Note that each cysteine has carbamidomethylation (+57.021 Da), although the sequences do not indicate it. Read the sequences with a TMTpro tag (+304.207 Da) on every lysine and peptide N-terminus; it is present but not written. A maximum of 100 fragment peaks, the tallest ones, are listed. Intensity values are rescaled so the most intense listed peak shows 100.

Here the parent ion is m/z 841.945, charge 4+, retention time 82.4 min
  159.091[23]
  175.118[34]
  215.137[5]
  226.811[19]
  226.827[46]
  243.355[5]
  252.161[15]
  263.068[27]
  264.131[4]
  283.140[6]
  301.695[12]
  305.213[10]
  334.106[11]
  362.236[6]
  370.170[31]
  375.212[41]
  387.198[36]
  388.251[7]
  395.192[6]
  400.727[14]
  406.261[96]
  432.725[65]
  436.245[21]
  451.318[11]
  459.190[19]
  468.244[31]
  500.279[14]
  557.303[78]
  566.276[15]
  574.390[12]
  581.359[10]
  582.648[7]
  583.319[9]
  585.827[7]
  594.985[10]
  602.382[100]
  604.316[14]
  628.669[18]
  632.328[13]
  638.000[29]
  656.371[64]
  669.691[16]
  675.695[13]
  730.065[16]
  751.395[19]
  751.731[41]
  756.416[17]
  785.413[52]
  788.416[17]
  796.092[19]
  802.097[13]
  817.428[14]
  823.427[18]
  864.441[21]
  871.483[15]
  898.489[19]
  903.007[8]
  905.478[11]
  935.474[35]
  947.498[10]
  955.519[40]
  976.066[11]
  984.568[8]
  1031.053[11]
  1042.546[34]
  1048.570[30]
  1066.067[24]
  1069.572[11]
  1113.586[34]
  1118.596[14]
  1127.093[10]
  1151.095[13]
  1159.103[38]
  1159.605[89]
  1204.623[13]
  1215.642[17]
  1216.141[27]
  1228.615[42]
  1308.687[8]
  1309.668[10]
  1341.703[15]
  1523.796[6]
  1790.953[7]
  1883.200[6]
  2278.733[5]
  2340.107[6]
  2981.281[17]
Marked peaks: 159.091 (imm. W), 175.118 (y1), 215.137 (int. TL), 263.068 (int. M(ox)D), 305.213 (cleaved tag), 334.106 (int. M(ox)DA), 370.170 (y3-NH3), 387.198 (y3), 406.261 (b1), 459.190 (int. PVM(ox)D), 500.279 (y4), 557.303 (y5), 574.390 (a3), 602.382 (b3), 656.371 (y6), 751.395 (b17+++), 751.731 (b17+++ M+1), 785.413 (y7), 788.416 (b11++), 864.441 (b5), 871.483 (b6-CH4SO), 898.489 (y8), 905.478 (b13++), 935.474 (b6), 955.519 (y9), 984.568 (b7-CH4SO), 1042.546 (y10), 1048.570 (b7), 1066.067 (y20++), 1113.586 (y11), 1159.103 (y21++), 1159.605 (y21++ M+1), 1215.642 (y22++), 1216.141 (y22++ M+1), 1228.615 (y12), 1308.687 (y24++), 1341.703 (y13)
Sequence: TPVM(ox)DALWANRPHTLIDASGLEVGLPDR [confident, 99%]
Molecular formula: C142[13C]7H239N39[15N]2O45S
Monoisotopic mass: 3363.7570 Da
Share of listed intensity explained: 62%
Neutral mass: 3363.751 Da
Order not fixed by the main ion series: P2-V3, A9-R11, P12-H13, T14-L15, P26-D27

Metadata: The digest was prepared with trypsin. Data acquired on Orbitrap Fusion Lumos.